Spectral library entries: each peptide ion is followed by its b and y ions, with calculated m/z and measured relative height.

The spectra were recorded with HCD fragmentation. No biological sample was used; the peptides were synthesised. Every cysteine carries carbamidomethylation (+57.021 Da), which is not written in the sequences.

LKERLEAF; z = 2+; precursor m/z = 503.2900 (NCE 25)
166.0863 (46.0) (y1)
237.1234 (27.0) (y2)
242.1863 (15.0) (b2)
320.7107 (1.0) (b5++)
366.1660 (2.0) (y3)
371.2289 (6.0) (b3)
385.2320 (15.0) (b6++)
420.7505 (84.0) (b7++)
446.7480 (41.0) (y7++)
527.3300 (3.0) (b4)
635.3511 (10.0) (y5)
640.4141 (6.0) (b5)
764.3937 (100.0) (y6)
769.4567 (36.0) (b6)
840.4938 (34.0) (b7)
892.4887 (17.0) (y7)

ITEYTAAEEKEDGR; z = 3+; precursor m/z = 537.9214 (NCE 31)
175.1190 (9.0) (y1)
215.1390 (29.0) (b2)
232.1404 (38.0) (y2)
347.1674 (7.0) (y3)
367.1774 (3.0) (y6++)
431.6987 (2.0) (y7++)
467.2173 (17.0) (y8++)
476.2100 (12.0) (y4)
502.7358 (23.0) (y9++)
553.2596 (53.0) (y10++)
604.3049 (12.0) (y5)
634.7913 (71.0) (y11++)
690.8119 (28.0) (b12++)
699.3126 (88.0) (y12++)
733.3475 (15.0) (y6)
749.8364 (100.0) (y13++)
862.3901 (24.0) (y7)
933.4272 (27.0) (y8)
1004.4644 (19.0) (y9)
1105.5120 (14.0) (y10)
1268.5753 (8.0) (y11)

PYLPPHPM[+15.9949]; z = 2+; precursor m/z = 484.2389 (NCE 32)
166.0532 (39.0) (y1)
261.1234 (86.0) (b2)
263.1060 (52.0) (y2)
297.6389 (3.0) (y5++)
374.2074 (13.0) (b3)
400.1649 (17.0) (y3)
471.2602 (4.0) (b4)
497.2177 (12.0) (y4)
594.2704 (100.0) (y5)
705.3719 (5.0) (b6)
707.3545 (37.0) (y6)
870.4178 (22.0) (y7)

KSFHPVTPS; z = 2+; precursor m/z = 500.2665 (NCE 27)
106.0499 (3.0) (y1)
203.1026 (74.0) (y2)
304.1503 (16.0) (y3)
348.6950 (2.0) (b6++)
363.2027 (2.0) (b3)
399.2189 (6.0) (b7++)
447.7452 (5.0) (b8++)
500.2616 (100.0) (b4)
696.3828 (17.0) (b6)
797.4304 (52.0) (b7)
871.4308 (3.0) (y8)

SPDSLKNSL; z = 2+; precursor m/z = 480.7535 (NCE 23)
132.1019 (19.0) (y1)
185.0921 (26.0) (b2)
219.1339 (19.0) (y2)
300.1190 (22.0) (b3)
333.1768 (4.0) (y3)
371.6901 (3.0) (b7++)
387.1510 (10.0) (b4)
388.7111 (3.0) (y7++)
415.2061 (20.0) (b8++)
437.2375 (100.0) (y8++)
461.2718 (19.0) (y4)
500.2351 (8.0) (b5)
574.3559 (16.0) (y5)
628.3301 (6.0) (b6)
661.3879 (24.0) (y6)
742.3730 (10.0) (b7)
776.4149 (52.0) (y7)
829.4050 (22.0) (b8)
873.4677 (3.0) (y8)

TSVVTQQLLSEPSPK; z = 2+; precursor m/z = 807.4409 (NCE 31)
147.1128 (2.5) (y1)
189.0870 (26.2) (b2)
244.1656 (43.8) (y2)
288.1554 (66.3) (b3)
331.1976 (10.0) (y3)
387.2238 (22.5) (b4)
428.2504 (100.0) (y4)
488.2715 (7.5) (b5)
557.2930 (18.8) (y5)
614.3326 (3.8) (y11++)
616.3301 (5.0) (b6)
644.3250 (65.0) (y6)
744.3887 (6.2) (b7)
757.4091 (56.2) (y7)
857.4727 (6.2) (b8)
870.4931 (51.3) (y8)
970.5568 (1.2) (b9)
998.5517 (47.5) (y9)
1126.6102 (33.7) (y10)
1227.6580 (95.0) (y11)
1326.7263 (32.5) (y12)
1425.7948 (2.5) (y13)

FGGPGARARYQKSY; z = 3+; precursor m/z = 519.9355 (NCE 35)
205.0972 (21.0) (b2)
262.1186 (5.0) (b3)
458.2378 (1.0) (y7++)
517.2700 (1.0) (b10++)
536.2883 (10.0) (y8++)
571.8069 (12.0) (y9++)
600.3176 (68.0) (y10++)
648.8440 (29.0) (y11++)
677.3547 (41.0) (y12++)
705.8655 (100.0) (y13++)
844.4312 (4.0) (y6)

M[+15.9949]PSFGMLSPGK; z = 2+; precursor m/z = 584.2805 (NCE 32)
147.1128 (16.0) (y1)
204.1343 (14.0) (y2)
245.0954 (21.0) (b2)
301.1870 (100.0) (y3)
332.1275 (3.0) (b3)
388.2191 (36.0) (y4)
501.3031 (11.0) (y5)
510.7628 (9.0) (y10++)
632.3436 (5.0) (y6)
667.2578 (4.0) (b6)
689.3651 (25.0) (y7)
780.3419 (3.0) (b7)
836.4335 (15.0) (y8)
867.3739 (3.0) (b8)
923.4655 (22.0) (y9)
1020.5182 (13.0) (y10)

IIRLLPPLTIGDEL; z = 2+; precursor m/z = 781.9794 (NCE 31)
132.1019 (7.0) (y1)
227.1754 (4.0) (b2)
261.1445 (5.0) (y2)
376.1714 (3.0) (y3)
383.2765 (10.0) (b3)
402.2787 (8.0) (b7++)
433.1929 (6.0) (y4)
458.8208 (4.0) (b8++)
496.3606 (9.0) (b4)
509.3446 (19.0) (b9++)
546.2770 (9.0) (y5)
565.8866 (3.0) (b10++)
594.3973 (4.0) (b11++)
609.4446 (100.0) (b5)
647.3246 (6.0) (y6)
706.4974 (10.0) (b6)
716.4321 (5.0) (b13++)
857.4615 (6.0) (y8)
916.6342 (29.0) (b8)
954.5142 (48.0) (y9)
1017.6819 (26.0) (b9)
1130.7660 (14.0) (b10)
1187.7875 (7.0) (b11)
1302.8143 (8.0) (b12)
1431.8569 (2.0) (b13)

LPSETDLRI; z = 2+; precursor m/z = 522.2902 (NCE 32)
132.1019 (1.0) (y1)
211.1441 (11.0) (b2)
288.2030 (10.0) (y2)
298.1761 (2.0) (b3)
401.2871 (45.0) (y3)
427.2187 (2.0) (b4)
456.7429 (8.0) (b8++)
465.7482 (100.0) (y8++)
516.3140 (6.0) (y4)
617.3617 (21.0) (y5)
643.2933 (5.0) (b6)
746.4043 (25.0) (y6)
833.4363 (96.0) (y7)
912.4785 (1.0) (b8)
930.4891 (29.0) (y8)

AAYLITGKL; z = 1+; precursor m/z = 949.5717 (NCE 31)
260.1969 (9.0) (y2)
306.1448 (100.0) (b3)
317.2183 (16.0) (y3)
418.2660 (46.0) (y4)
419.2289 (95.0) (b4)
531.3501 (23.0) (y5)
532.3130 (18.0) (b5)
633.3607 (10.0) (b6)
644.4341 (11.0) (y6)
690.3821 (4.0) (b7)
807.4974 (7.0) (y7)
818.4771 (5.0) (b8)

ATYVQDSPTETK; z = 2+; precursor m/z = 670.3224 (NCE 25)
147.1128 (4.0) (y1)
173.0921 (14.0) (b2)
248.1605 (16.0) (y2)
336.1554 (44.0) (b3)
377.2031 (4.0) (y3)
435.2238 (32.0) (b4)
453.2142 (12.0) (y8++)
478.2508 (2.0) (y4)
502.7484 (12.0) (y9++)
563.2824 (7.0) (b5)
575.3035 (20.0) (y5)
584.2800 (39.0) (y10++)
634.8039 (6.0) (y11++)
662.3356 (31.0) (y6)
678.3093 (5.0) (b6)
765.3414 (4.0) (b7)
777.3625 (59.0) (y7)
905.4211 (100.0) (y8)
1004.4895 (48.0) (y9)
1092.4844 (2.0) (b10)
1167.5529 (18.0) (y10)

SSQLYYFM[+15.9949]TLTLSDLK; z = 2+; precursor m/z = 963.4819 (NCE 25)
147.1128 (6.9) (y1)
260.1969 (13.8) (y2)
303.1299 (43.1) (b3)
375.2238 (12.1) (y3)
416.2140 (70.7) (b4)
462.2558 (29.3) (y4)
575.3399 (17.2) (y5)
579.2773 (44.8) (b5)
676.3876 (32.8) (y6)
742.3406 (25.9) (b6)
755.8785 (1.7) (y12++)
789.4716 (13.8) (y7)
812.4206 (5.2) (y13++)
876.4498 (12.1) (y14++)
889.4091 (10.3) (b7)
890.5193 (20.7) (y8)
1036.4445 (6.9) (b8)
1037.5547 (34.5) (y9)
1137.4921 (5.2) (b9)
1184.6232 (77.6) (y10)
1250.5762 (1.7) (b10)
1347.6865 (100.0) (y11)
1510.7498 (55.2) (y12)
1623.8339 (6.9) (y13)